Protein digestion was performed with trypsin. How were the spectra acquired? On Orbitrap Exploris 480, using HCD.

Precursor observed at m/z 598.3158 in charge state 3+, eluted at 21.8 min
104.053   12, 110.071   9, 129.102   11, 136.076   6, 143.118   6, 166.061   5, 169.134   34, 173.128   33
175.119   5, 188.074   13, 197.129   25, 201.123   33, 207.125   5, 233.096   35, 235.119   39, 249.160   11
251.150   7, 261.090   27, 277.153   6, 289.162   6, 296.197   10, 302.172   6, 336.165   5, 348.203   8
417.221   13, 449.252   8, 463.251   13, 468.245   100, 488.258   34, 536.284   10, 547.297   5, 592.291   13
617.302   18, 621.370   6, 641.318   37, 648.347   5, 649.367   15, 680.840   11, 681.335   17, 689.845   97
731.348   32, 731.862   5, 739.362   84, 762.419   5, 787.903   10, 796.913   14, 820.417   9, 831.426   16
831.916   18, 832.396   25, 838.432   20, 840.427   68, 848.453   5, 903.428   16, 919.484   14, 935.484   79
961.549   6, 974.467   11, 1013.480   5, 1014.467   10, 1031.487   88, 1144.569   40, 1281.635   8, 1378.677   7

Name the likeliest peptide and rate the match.
ISLTPHIGAATNEAQNR, high

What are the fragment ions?
y13++ (689.845); y10+ (1031.487); y16++ (840.427); y11+ (1144.569); internal PH (235.119); y12++ (641.318); y4+ (488.258); a2+ (173.128); b2+ (201.123); y6+ (731.348); y7+ (832.396); y5+ (617.302); y16-NH3++ (831.916); y13-NH3++ (681.335); y16-H2O++ (831.426); y8+ (903.428); b6+ (649.367); y15++ (796.913); y3+ (417.221); y9+ (974.467); y13-H2O++ (680.840); y10-NH3+ (1014.467); y15-H2O++ (787.903); b3-H2O+ (296.197); immonium H (110.071); internal LTPH (449.252); internal PHI (348.203); y12+ (1281.635); internal HI (251.150); y13+ (1378.677); b10+ (961.549); internal SLT (302.172); y2+ (289.162); a6+ (621.370); internal PHIGAA (547.297); internal PH-CO (207.125); y14-NH3++ (731.862); internal TPH (336.165); y1+ (175.119); y10-H2O+ (1013.480)

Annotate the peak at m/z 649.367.
m/z 649.367: b6+, the first 6 residues (ISLTPH), charge 1+.

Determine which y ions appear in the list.
y1, y2, y3, y4, y5, y6, y7, y8, y9, y10, y11, y12, y13, y15 and y16.

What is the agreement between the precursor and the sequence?
The mass error is +1.6 ppm, as the calculated m/z is 598.3149.

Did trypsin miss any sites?
Missed cleavages: none.